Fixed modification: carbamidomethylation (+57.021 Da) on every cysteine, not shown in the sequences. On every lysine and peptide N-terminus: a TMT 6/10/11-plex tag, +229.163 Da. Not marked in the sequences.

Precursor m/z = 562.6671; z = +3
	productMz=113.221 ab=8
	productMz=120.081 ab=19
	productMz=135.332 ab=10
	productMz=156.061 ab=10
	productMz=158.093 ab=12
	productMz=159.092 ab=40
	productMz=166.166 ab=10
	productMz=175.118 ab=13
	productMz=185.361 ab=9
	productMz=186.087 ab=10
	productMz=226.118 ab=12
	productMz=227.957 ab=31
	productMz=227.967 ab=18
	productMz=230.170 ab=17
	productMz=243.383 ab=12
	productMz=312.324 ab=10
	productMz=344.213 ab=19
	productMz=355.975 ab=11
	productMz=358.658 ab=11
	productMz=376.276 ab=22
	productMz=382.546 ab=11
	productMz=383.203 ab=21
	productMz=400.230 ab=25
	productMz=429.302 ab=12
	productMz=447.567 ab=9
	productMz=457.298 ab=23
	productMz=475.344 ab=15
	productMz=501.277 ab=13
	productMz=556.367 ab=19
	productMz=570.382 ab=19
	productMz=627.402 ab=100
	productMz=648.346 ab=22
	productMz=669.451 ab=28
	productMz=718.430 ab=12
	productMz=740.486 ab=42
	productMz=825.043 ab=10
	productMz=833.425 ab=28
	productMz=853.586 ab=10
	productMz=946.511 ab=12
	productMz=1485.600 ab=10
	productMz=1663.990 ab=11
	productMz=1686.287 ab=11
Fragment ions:
- y1 +R, 175.118
- y3 +PQ, 400.230
- y4 +T, 501.277
- y5 +F, 648.346
- y7 +NA, 833.425
- y8 +L, 946.511
- b1 +N, 344.213
- b2 +I, 457.298
- b3 +I, 570.382
- b4 +G, 627.402
- b5 +L, 740.486
- y1-NH3, 158.093
- y3-NH3, 383.203
- a2, 429.302
- internal NA, 186.087
- internal PQ, 226.118
- Imm-F, 120.081
- intact tag, 230.170
Potential peptides: {"NIIGLLNAFTPQR": "99%"}
PTMs: only the fixed ones | Elemental formula: C74[13C]4H129N20[15N]O20 | Calculated mass: 1684.9827 Da | Precursor mass error: -1.9 ppm | Intensity explained: 54% | Bonds covered: 10 of 12 | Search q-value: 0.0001 | Source protein: Stress-activated protein kinase JNK (bsk, P92208) | Measured neutral mass: 1684.979 Da | Order taken from the database: N7-A8, P11-Q12

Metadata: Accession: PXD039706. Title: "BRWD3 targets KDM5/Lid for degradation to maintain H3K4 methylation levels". Taxonomy: Drosophila melanogaster. Sample conditions: material: embryos; time: 18-24 h after egg laying; extract: anti-HA immunoprecipitation; mixed conditions: BRWD3-HA IP and Oregon-R control IP, 3 replicates each. The digestion used trypsin. Fragment spectra were generated by HCD and measured on Orbitrap Fusion.